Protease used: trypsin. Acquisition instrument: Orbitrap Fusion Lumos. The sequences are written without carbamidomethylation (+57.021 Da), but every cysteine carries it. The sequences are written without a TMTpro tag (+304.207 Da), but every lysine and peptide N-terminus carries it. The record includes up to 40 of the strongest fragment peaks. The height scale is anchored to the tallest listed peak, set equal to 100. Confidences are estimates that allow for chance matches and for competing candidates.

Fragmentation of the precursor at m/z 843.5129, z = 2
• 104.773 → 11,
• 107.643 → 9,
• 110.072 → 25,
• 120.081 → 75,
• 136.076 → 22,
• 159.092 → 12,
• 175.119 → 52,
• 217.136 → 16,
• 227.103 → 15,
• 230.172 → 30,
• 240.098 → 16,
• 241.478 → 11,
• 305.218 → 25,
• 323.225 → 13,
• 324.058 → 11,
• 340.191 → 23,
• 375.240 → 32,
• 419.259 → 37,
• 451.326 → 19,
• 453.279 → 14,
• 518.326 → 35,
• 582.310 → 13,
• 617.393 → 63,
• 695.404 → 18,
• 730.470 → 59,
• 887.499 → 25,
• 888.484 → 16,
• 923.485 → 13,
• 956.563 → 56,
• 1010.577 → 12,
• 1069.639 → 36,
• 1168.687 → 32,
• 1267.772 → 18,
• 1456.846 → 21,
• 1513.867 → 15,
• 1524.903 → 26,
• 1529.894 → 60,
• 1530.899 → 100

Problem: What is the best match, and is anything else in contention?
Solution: NVVLPELIELSR
Confidence: 0.99

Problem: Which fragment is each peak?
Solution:
mz,ion
175.119,y1
375.240,y3
1168.687,y10
1267.772,y11
419.259,b1
518.326,b2
617.393,b3
730.470,b4
956.563,b6
1069.639,b7
582.310,int PELIE

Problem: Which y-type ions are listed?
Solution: y1, y3, y10 and y11.

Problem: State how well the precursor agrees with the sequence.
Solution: Expected m/z 843.5097; deviation +3.8 ppm.

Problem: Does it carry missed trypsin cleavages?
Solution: It has none.